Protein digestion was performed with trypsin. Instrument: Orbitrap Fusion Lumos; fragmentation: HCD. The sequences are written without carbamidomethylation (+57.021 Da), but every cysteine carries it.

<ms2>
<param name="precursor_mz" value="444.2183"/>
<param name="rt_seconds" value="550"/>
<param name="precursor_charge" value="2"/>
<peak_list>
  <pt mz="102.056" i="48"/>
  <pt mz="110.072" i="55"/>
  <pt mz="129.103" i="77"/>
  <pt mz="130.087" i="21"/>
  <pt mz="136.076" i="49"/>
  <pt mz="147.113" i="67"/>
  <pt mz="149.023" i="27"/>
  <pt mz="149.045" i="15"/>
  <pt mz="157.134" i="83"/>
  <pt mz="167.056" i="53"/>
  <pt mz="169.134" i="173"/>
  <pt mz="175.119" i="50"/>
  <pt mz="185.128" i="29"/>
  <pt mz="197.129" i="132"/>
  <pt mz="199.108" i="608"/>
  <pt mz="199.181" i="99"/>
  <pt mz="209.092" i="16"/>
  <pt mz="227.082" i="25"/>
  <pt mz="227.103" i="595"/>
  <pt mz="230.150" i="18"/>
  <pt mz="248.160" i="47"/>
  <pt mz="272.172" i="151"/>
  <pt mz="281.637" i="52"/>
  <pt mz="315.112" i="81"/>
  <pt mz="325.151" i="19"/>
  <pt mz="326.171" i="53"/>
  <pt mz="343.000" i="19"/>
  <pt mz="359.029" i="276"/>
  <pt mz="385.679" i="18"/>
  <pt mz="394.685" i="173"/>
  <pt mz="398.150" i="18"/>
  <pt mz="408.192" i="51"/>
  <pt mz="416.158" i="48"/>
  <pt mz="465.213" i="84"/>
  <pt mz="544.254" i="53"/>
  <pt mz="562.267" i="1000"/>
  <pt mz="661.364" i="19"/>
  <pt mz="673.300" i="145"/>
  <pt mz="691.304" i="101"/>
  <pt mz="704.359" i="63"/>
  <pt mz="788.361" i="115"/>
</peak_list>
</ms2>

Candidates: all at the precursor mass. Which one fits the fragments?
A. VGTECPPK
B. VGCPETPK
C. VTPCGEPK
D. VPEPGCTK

D = VPEPGCTK. The matched b and y ions number 3 for A, 3 for B, 3 for C and 11 for D.

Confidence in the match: confident
Explained peaks:
  102.056 E immonium
  129.103 y1-H2O
  130.087 y1-NH3
  147.113 y1
  169.134 a2
  197.129 b2
  199.108 int(PE-CO)
  209.092 int(PE-H2O)
  227.103 int(PE)
  230.150 y2-H2O
  248.160 y2
  281.637 y5²⁺
  315.112 int(PGC)
  326.171 b3
  385.679 y7-H2O²⁺
  394.685 y7²⁺
  408.192 y3
  416.158 int(PGCT)
  465.213 y4
  544.254 y5-H2O
  562.267 y5
  673.300 y6-H2O
  691.304 y6
  788.361 y7